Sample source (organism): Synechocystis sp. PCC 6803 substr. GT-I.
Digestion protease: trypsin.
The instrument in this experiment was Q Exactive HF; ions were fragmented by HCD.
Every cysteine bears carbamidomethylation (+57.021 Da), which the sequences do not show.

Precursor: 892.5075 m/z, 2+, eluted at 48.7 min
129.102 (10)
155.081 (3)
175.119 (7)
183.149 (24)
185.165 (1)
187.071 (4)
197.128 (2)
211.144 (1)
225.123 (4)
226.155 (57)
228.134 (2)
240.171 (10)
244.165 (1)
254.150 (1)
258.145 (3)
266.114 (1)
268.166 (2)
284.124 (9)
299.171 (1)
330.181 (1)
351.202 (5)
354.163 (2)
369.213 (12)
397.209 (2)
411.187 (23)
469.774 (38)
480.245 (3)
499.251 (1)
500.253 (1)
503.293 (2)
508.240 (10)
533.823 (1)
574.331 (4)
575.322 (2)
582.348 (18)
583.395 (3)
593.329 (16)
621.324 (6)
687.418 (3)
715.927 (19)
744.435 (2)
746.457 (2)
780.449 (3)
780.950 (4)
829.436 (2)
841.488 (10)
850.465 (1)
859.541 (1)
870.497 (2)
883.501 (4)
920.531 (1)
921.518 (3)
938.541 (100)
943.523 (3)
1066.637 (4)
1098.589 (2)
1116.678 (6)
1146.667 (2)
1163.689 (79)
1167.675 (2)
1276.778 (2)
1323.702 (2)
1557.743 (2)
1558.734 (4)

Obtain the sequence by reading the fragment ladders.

Neutral mass 1783.000 Da (precursor m/z 892.5075, 2+).

Beginning at water plus a proton (19.018), read the y ions from the C-terminus:
y1 175.119: +156.101 = R
y? 503.293: +328.174 = a gap (residues unknown)
y? 574.331: +71.038 = A
y? 687.418: +113.087 = L/I
y? 744.435: +57.017 = G
y? 841.488: +97.053 = P
y? 938.541: +97.053 = P
y? 1066.637: +128.096 = K
y? 1163.689: +97.052 = P
y? 1276.778: +113.089 = L/I
What remains between the final y ion and the whole peptide (MH+)? 507.23 = a gap (residues unknown)

The b-ion series, read from the N-terminus, with a start of 1.007 (one proton):
b? 225.123: +224.116 = a gap (residues unknown)
b? 354.163: +129.040 = E
b? 411.187: +57.024 = G
b? 508.240: +97.053 = P
b? 621.324: +113.084 = L/I
b? 943.523: +322.199 = a gap (residues unknown)

Combined: [gap 224.116]EGPLPKPPGLA[gap 328.174]R. These steps give only the mass of each gap. Leu and Ile weigh the same, so both are written L.

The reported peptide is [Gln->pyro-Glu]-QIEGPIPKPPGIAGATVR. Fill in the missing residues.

[Gln->pyro-Glu]-QI weighs 224.116, for the gap of 224.116.
GATV weighs 328.175, for the gap of 328.174.
Its calculated mass is 1782.999 Da, and the precursor gives 1783.000.

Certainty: very strong
Annotation:
| m/z | ion |
|---|---|
| 155.081 | GP internal |
| 175.119 | y1 |
| 183.149 | PI-CO internal |
| 187.071 | EG internal |
| 197.128 | a2 |
| 211.144 | PI internal |
| 225.123 | b2 |
| 226.155 | PK internal |
| 266.114 | EGP-H2O internal |
| 268.166 | GPI internal |
| 284.124 | EGP internal |
| 299.171 | GIAG internal |
| 354.163 | b3 |
| 397.209 | IEGP internal |
| 411.187 | b4 |
| 469.774 | y10²⁺ |
| 480.245 | a5 |
| 503.293 | y5 |
| 508.240 | b5 |
| 533.823 | y11²⁺ |
| 574.331 | y6 |
| 582.348 | y12²⁺ |
| 593.329 | a6 |
| 621.324 | b6 |
| 687.418 | y7 |
| 715.927 | y15²⁺ |
| 744.435 | y8 |
| 780.449 | y16²⁺ |
| 780.950 | y16²⁺+i |
| 841.488 | y9 |
| 883.501 | prec-H2O²⁺ |
| 920.531 | y10-H2O |
| 921.518 | y10-NH3 |
| 938.541 | y10 |
| 943.523 | b9 |
| 1066.637 | y11 |
| 1146.667 | y12-NH3 |
| 1163.689 | y12 |
| 1276.778 | y13 |